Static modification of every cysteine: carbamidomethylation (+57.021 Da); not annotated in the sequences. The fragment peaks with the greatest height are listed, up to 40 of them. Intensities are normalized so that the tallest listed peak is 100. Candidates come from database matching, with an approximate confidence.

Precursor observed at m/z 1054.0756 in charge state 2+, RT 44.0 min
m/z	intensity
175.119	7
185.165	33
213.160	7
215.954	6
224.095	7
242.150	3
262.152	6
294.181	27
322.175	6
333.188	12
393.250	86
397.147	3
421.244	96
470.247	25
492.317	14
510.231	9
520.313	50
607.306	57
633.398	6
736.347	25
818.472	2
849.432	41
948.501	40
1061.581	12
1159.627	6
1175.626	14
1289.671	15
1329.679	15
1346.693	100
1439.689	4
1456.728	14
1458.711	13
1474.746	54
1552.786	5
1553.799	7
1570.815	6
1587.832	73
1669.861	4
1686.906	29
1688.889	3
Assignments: y1 175.12 | LV-CO internal 185.17 | LV internal 213.16 | LQ internal 242.15 | y2 262.15 | a3 294.18 | b3 322.18 | y3 333.19 | a4 393.25 | b4 421.24 | y4 470.25 | a5 492.32 | b5 520.31 | y5 607.31 | b6 633.40 | y6 736.35 | b8 818.47 | y7 849.43 | y8 948.50 | y9 1061.58 | y10 1175.63 | y11 1289.67 | y12 1346.69 | y13-H2O 1456.73 | y13 1474.75 | y14-NH3 1570.82 | y14 1587.83 | y15 1686.91
Proposed sequence: (pyro)-QPLVVLQGNNIVLEHHASR
Certainty: very strong
PTMs: cyclisation to pyroglutamate on the N-terminus
Formula: C93H151N29O27
Share of listed intensity explained: 91%
Backbone bonds with an ion: 16 of 18
Protein's organism: Mus musculus
Measured neutral mass: 2106.137 Da
Order taken from the database: Q1-L3

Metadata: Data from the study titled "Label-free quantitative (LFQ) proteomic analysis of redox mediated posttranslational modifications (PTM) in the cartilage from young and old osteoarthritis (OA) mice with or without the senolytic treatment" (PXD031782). Species of origin: Mus musculus. Sample conditions: strain: C57BL/6; material: knee joint cartilage; health: osteoarthritis (anterior cruciate ligament transection). Proteolysis was carried out with trypsin. The instrument was Q Exactive HF.